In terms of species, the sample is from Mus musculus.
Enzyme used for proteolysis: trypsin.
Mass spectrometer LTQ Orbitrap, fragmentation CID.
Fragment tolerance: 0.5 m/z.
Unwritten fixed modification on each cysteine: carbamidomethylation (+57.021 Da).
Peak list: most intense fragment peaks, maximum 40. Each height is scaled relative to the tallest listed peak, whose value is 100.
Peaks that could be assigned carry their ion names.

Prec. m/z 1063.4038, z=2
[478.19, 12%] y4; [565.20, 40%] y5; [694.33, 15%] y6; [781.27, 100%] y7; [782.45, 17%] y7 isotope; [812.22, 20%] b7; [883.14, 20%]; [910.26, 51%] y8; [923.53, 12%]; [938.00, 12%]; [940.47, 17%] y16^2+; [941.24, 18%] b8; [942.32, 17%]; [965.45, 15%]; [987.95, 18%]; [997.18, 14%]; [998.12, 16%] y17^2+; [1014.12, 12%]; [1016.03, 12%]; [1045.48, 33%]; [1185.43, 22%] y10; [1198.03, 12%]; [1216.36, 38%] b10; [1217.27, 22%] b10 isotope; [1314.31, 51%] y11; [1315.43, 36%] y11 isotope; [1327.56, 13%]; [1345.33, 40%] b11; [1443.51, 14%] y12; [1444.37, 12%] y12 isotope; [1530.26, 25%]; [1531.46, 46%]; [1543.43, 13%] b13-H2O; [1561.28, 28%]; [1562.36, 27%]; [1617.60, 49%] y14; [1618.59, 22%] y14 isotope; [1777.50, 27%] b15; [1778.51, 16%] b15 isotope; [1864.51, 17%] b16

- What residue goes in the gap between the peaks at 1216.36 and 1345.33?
  The gap comes to 128.97. The residue that fits is glutamate (E), residue mass 129.04.

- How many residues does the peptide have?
  It contains 18 residues.

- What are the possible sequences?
  1. MDDFSSEEQFESESESKD 99%